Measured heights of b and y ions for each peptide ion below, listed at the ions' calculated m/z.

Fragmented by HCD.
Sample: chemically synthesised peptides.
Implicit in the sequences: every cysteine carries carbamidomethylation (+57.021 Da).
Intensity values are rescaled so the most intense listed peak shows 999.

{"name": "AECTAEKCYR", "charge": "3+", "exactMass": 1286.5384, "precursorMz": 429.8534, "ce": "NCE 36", "mz_array": [175.119, 201.087, 313.658, 338.182, 413.697, 464.221, 498.213, 544.237, 626.308, 755.350, 826.388, 927.435], "intensity_array": [734, 264, 79, 236, 139, 269, 883, 95, 974, 670, 999, 479], "annotation": ["y1", "b2", "y4++", "y2", "y6++", "y7++", "y3", "y8++", "y4", "y5", "y6", "y7"]}

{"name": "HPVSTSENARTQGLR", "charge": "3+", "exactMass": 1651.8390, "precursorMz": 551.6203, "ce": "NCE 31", "mz_array": [175.119, 235.119, 334.187, 458.260, 522.781, 540.265, 566.297, 574.331, 609.299, 616.821, 660.337, 683.329, 709.871, 738.342, 739.871, 758.397], "intensity_array": [49, 167, 7, 47, 5, 5, 26, 13, 4, 51, 526, 12, 410, 6, 6, 999], "annotation": ["y1", "b2", "b3", "y8++", "y9++", "b10++", "y10++", "y5", "b6", "y11++", "y12++", "b13++", "y13++", "b7", "b14++", "y14++"]}

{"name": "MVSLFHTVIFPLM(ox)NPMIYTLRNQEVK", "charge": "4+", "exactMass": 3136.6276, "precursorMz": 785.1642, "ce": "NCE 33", "mz_array": [147.113, 231.116, 246.181, 358.183, 458.241, 655.010, 704.032, 715.360, 746.403, 803.424, 816.407, 876.942, 915.476, 933.484, 982.011, 987.558, 1028.560, 1055.545, 1150.621, 1175.628, 1263.706], "intensity_array": [408, 354, 283, 280, 122, 580, 379, 193, 999, 522, 390, 425, 750, 341, 663, 240, 685, 354, 323, 507, 190], "annotation": ["y1", "b2", "y2", "b6++", "b8++", "y16+++", "y17+++", "b6", "y12++", "y13++", "b7", "y14++", "b8", "y15++", "y16++", "y8", "b9", "y17++", "y9", "b10", "y10"]}

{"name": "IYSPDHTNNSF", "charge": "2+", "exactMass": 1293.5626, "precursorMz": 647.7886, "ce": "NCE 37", "mz_array": [166.086, 253.118, 277.155, 364.187, 367.161, 466.199, 719.311, 814.373, 834.338, 928.416, 931.390, 1018.422, 1042.459, 1181.486], "intensity_array": [855, 381, 999, 135, 36, 50, 413, 41, 112, 55, 346, 463, 94, 93], "annotation": ["y1", "y2", "b2", "b3", "y3", "y8++", "y6", "b7", "y7", "b8", "y8", "y9", "b9", "y10"]}

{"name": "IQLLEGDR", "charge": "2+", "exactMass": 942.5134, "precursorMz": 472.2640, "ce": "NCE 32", "mz_array": [175.119, 242.150, 290.146, 295.151, 347.167, 355.234, 415.722, 476.210, 589.294, 702.378, 830.437], "intensity_array": [111, 377, 4, 18, 159, 74, 4, 185, 364, 999, 187], "annotation": ["y1", "b2", "y2", "y5++", "y3", "b3", "y7++", "y4", "y5", "y6", "y7"]}

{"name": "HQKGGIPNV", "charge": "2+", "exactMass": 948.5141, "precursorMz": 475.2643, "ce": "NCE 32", "mz_array": [118.086, 232.129, 254.635, 266.125, 311.177, 329.182, 359.703, 394.220, 416.725, 451.241, 508.263, 621.347, 684.404, 812.462, 832.442], "intensity_array": [60, 267, 8, 419, 110, 999, 140, 193, 141, 25, 187, 945, 54, 42, 68], "annotation": ["y1", "y2", "b5++", "b2", "b6++", "y3", "b7++", "b3", "b8++", "b4", "b5", "b6", "y7", "y8", "b8"]}

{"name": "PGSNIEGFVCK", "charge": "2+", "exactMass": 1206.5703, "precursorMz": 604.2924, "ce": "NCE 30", "mz_array": [147.113, 155.081, 242.114, 307.143, 356.156, 406.212, 469.241, 553.280, 598.283, 610.302, 739.344, 852.428, 966.471, 1053.503, 1110.525], "intensity_array": [999, 735, 292, 829, 356, 349, 304, 410, 237, 618, 939, 248, 234, 338, 809], "annotation": ["y1", "b2", "b3", "y2", "b4", "y3", "b5", "y4", "b6", "y5", "y6", "y7", "y8", "y9", "y10"]}

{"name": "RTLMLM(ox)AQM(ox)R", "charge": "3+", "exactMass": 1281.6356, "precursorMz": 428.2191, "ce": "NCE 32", "mz_array": [175.119, 186.124, 225.610, 251.644, 258.156, 261.129, 322.154, 334.646, 371.240, 391.188, 417.222, 450.213, 502.281, 521.250, 615.365, 668.285, 762.400, 781.370, 833.437], "intensity_array": [195, 5, 9, 11, 129, 33, 101, 19, 503, 11, 31, 134, 999, 312, 649, 116, 37, 16, 16], "annotation": ["y1", "b3++", "y3++", "b4++", "b2", "y4++", "y2", "y5++", "b3", "y6++", "b7++", "y3", "b4", "y4", "b5", "y5", "b6", "y6", "b7"]}

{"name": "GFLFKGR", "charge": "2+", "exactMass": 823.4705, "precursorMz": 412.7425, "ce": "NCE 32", "mz_array": [175.119, 205.097, 232.140, 254.156, 310.698, 318.181, 360.235, 384.232, 507.304, 620.388, 650.366], "intensity_array": [90, 292, 133, 80, 208, 65, 392, 57, 999, 658, 4], "annotation": ["y1", "b2", "y2", "y4++", "y5++", "b3", "y3", "y6++", "y4", "y5", "b6"]}

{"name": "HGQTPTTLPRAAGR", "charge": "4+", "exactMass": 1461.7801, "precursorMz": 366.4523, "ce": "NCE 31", "mz_array": [175.119, 195.088, 232.140, 303.178, 314.188, 323.146, 370.730, 374.215, 421.254, 424.194, 471.778, 520.304, 627.369], "intensity_array": [353, 733, 212, 58, 906, 267, 480, 199, 999, 288, 924, 642, 38], "annotation": ["y1", "b2", "y2", "y3", "y6++", "b3", "y7++", "y4", "y8++", "b4", "y9++", "y10++", "y6"]}